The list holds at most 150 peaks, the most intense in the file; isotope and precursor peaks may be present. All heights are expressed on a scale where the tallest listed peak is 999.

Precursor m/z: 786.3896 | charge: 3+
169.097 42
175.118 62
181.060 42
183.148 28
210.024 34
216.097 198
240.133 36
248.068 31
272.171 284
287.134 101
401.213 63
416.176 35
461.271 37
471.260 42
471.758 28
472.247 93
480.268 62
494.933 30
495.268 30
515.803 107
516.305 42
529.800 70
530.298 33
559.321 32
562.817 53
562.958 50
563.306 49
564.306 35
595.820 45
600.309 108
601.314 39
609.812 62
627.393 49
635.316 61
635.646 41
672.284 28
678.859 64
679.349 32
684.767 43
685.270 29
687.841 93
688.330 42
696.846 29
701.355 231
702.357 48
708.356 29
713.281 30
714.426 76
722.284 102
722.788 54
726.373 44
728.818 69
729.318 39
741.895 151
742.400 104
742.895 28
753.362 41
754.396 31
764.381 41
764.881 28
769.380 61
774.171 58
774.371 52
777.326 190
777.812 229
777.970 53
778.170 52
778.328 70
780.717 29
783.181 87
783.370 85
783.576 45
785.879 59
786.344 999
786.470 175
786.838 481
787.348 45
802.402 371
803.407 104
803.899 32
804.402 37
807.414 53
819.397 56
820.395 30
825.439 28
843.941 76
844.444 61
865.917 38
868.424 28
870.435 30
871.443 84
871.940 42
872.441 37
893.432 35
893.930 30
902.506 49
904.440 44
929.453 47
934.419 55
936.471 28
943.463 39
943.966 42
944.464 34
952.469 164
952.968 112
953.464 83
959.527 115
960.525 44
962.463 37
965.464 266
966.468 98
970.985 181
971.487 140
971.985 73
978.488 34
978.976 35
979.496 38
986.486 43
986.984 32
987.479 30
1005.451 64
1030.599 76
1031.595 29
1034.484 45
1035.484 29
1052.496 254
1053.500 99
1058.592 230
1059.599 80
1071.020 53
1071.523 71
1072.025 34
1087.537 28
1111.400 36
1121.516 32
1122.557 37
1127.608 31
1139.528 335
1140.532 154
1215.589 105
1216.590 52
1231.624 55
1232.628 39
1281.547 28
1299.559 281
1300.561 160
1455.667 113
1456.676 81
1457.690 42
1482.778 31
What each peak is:
175.118: y1
272.171: y2
401.213: y3
472.247: y4
600.309: y5
701.355: y6
802.402: y7
965.464: y8
1052.496: y9
1139.528: y10
1299.559: y11
627.393: b5
714.426: b6
902.506: b8
959.527: b9
480.268: b9++
1058.592: b10
529.800: b10++
609.812: b11++
696.846: b13++
943.463: b17++
978.976: b18++
1034.484: y9-H2O
1121.516: y10-H2O
1281.547: y11-H2O
471.260: b9-H2O++
687.841: b13-H2O++
688.330: b13-NH3++
769.380: b14-H2O++
1030.599: a10
780.717: p-NH3+++
248.068: int(C[Carbamidomethyl]S)
471.758: b9-H2O++ isotope
530.298: b10++ isotope
601.314: y5 isotope
702.357: y6 isotope
803.407: y7 isotope
804.402: y7 2nd isotope
943.966: b17++ isotope
944.464: b17++ 2nd isotope
960.525: b9 isotope
966.468: y8 isotope
1031.595: a10 isotope
1035.484: y9-H2O isotope
1053.500: y9 isotope
1059.599: b10 isotope
1140.532: y10 isotope
1300.561: y11 isotope
Suggested sequence: RKQTLSSTGVC[Carbamidomethyl]SSYTTQAEPR - confident, 99%
Bond coverage: 15 of 20 | Protein match: Cell division cycle-associated protein 2 (Cdca2, Q14B71) | Protein positions: 495-515 | Observed mass: 2356.147 Da

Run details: The sample under study is from Mus musculus. Sample details: strain: E14TG2a embryonic stem cells; material: nuclear extract; genotype: control (no tagged E2F6); treatment: anti-HA immunoprecipitation. The instrument in this experiment was Q Exactive Plus.